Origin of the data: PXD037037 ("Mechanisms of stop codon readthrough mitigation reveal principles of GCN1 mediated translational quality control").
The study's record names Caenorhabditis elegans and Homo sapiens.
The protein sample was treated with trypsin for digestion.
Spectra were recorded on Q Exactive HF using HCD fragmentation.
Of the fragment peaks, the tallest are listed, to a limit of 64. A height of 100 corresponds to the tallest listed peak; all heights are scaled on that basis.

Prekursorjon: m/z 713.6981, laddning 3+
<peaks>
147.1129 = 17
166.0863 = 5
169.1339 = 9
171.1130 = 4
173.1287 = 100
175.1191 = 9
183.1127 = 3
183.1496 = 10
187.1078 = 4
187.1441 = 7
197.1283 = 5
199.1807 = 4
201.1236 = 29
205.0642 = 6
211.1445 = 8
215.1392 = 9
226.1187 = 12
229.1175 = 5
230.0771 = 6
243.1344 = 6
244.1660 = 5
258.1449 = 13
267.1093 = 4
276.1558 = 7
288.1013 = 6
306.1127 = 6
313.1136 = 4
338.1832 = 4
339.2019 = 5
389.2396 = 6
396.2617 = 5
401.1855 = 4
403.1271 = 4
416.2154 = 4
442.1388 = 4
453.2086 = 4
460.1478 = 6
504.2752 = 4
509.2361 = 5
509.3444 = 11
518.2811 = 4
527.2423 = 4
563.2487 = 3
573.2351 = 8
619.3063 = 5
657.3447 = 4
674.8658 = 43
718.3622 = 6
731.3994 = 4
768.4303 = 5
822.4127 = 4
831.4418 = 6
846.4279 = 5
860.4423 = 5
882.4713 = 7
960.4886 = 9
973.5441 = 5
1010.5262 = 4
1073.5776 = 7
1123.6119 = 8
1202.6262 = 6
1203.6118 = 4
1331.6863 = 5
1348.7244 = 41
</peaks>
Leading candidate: SIGDGM[Oxidation]TIPQLQNHLEIEK, high, 99%
Formula: C91H151N25O32S | Theoretical neutral mass: 2138.0678 Da | Error: +2.2 ppm | Explained intensity: 68% | Bond coverage: 11 of 18 | Taxon: Caenorhabditis elegans
Interpreted peaks: 147.1129 -> y1 | 171.1130 -> internal-IG | 173.1287 -> a2 | 183.1127 -> b2-18 | 183.1496 -> internal-IP-28 | 187.1441 -> internal-TI-28 | 197.1283 -> internal-TI-18 | 201.1236 -> b2 | 205.0642 -> internal-GM[Oxidation] | 211.1445 -> internal-IP | 215.1392 -> internal-TI | 226.1187 -> internal-PQ | 230.0771 -> internal-GDG | 243.1344 -> internal-LE | 258.1449 -> b3 | 276.1558 -> y2 | 288.1013 -> internal-GM[Oxidation]T-18 | 306.1127 -> internal-GM[Oxidation]T | 339.2019 -> internal-IPQ | 389.2396 -> y3 | 518.2811 -> y4 | 674.8658 -> y11(2+) | 718.3622 -> internal-PQLQNH | 768.4303 -> y6 | 882.4713 -> y7 | 1010.5262 -> y8 | 1123.6119 -> y9 | 1331.6863 -> y11-17 | 1348.7244 -> y11